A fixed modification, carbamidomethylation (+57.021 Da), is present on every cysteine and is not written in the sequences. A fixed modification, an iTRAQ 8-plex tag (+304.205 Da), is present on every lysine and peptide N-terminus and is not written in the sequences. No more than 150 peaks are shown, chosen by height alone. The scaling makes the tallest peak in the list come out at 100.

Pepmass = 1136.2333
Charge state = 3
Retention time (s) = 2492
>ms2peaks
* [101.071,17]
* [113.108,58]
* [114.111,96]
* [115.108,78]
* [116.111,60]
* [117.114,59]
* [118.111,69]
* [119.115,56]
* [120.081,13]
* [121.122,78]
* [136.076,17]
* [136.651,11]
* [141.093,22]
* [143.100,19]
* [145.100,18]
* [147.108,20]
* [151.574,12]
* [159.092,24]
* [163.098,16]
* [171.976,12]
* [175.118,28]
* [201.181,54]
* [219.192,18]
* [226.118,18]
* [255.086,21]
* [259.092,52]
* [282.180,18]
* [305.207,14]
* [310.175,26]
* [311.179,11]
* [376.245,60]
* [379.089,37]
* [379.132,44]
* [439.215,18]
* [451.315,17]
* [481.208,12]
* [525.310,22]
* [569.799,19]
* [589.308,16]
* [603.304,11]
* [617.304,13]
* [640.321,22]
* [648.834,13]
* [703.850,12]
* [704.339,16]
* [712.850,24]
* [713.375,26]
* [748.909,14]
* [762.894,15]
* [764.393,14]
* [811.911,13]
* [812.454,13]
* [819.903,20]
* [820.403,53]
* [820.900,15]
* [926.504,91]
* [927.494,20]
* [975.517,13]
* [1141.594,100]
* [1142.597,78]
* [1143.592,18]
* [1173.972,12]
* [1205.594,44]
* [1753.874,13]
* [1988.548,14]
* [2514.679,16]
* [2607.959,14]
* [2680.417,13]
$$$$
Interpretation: HGVDVNPDGTQVDYIWVPGSFEVPM(ox)VAR at M+2
How sure: fairly confident
Other candidates: nothing close
Mods: oxidation on M25
Share of listed intensity explained: 63%
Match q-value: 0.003
Taxon: Microcystis aeruginosa
Observed mass: 3405.678 Da (M+2 peak)
Peak labels:
175.12  y1
589.31  y5
1205.59  y11
603.30  y11^2
713.38  b4
812.45  b5
926.50  b6
569.80  b8^2
648.83  b10^2
712.85  b11^2
819.90  b13^2
525.31  y5-CH4SO
1141.59  y11-CH4SO
640.32  b10-NH3^2
703.85  b11-H2O^2
704.34  b11-NH3^2
101.07  imm(Q)
136.08  imm(Y)
159.09  imm(W)
113.11  reporter ion
114.11  reporter ion
115.11  reporter ion
116.11  reporter ion
117.11  reporter ion
118.11  reporter ion
119.12  reporter ion
121.12  reporter ion
820.40  b13^2 13C
820.90  b13^2 13C2
1142.60  y11-CH4SO 13C
1143.59  y11-CH4SO 13C2

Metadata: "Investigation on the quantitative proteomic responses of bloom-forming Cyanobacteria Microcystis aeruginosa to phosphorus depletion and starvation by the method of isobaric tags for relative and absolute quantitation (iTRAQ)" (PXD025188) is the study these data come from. Biological source: Microcystis aeruginosa. The sample: strain: FACHB-905; material: cells; medium: BG-11 with varied phosphorus; time: 7 days; mixed conditions: phosphorus 5.4 mg/L (2 replicates), 0.054 mg/L (3 replicates), 0 mg/L (3 replicates); fraction: SCX fraction 8. The protein sample was treated with trypsin for digestion. Instrument and fragmentation method: Q Exactive HF, HCD.